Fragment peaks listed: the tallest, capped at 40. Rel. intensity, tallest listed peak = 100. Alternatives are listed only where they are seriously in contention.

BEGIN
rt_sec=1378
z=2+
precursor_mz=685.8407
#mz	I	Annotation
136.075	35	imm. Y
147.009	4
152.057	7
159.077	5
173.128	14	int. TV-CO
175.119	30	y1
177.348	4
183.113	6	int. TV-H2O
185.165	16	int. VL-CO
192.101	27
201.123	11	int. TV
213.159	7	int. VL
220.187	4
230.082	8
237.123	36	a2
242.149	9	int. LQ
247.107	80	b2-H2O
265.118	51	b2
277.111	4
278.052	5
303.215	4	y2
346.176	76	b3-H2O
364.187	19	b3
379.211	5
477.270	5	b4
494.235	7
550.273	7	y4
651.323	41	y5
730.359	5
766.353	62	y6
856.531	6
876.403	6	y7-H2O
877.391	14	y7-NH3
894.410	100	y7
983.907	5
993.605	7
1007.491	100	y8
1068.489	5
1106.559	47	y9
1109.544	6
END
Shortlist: {"YTVLQDTC[+57.0215]SKR": "99%"}
Mods: carbamidomethylation on C8 | Chemical formula: C57H95N17O20S | Calculated monoisotopic mass: 1369.6660 Da | Mass error: +0.6 ppm | Backbone bonds with an ion: 8 of 10 | Protein: Collagen alpha-2(V) chain (Col5a2, Q3U962) | Protein positions: 1441-1451 | Species: Mus musculus | Order taken from the database: Y1-T2, C8-S9

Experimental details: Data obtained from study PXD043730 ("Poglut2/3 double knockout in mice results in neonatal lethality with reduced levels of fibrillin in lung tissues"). Taxon: Mus musculus. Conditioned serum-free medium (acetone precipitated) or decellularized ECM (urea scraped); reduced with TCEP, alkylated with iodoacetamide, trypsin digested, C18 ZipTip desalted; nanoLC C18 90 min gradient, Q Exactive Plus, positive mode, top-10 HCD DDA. The proteins had been digested by trypsin. Fragmentation | HCD.